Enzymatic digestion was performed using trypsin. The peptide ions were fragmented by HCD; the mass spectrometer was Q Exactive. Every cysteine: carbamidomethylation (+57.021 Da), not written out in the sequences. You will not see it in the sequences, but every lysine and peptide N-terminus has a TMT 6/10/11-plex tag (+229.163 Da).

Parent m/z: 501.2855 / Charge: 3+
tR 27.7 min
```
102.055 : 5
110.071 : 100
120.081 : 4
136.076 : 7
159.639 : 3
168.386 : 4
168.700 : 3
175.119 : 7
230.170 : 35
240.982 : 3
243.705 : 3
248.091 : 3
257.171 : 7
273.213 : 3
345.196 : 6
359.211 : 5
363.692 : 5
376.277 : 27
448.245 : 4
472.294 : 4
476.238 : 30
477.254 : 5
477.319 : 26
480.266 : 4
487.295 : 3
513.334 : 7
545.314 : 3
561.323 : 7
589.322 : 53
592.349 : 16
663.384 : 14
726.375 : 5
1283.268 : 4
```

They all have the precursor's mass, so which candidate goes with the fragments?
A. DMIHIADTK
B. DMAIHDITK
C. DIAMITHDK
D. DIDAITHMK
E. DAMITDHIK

Best fit: A
Count of matched b and y ions: 9 for A, 4 for B, 2 for C, 2 for D and 2 for E.

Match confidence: confident, 99%
Fragment assignments:
110.071: H immonium
230.170: tag ion
345.196: b1
363.692: b4++
376.277: y1
448.245: a2
476.238: b2
477.319: y2
561.323: a3
589.322: b3
592.349: y3
663.384: y4
726.375: b4